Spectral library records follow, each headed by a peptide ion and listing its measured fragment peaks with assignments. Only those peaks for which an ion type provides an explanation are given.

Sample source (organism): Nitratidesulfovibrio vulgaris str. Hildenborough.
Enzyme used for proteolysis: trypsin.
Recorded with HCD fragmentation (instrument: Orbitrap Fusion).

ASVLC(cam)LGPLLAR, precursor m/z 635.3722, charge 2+
175.120	156	y1
240.135	419	b3-H2O
246.157	56	y2
258.146	68	b3
569.380	282	y5
626.401	780	y6
739.486	596	y7
899.518	999	y8
1012.601	340	y9
Confidence in the match: confident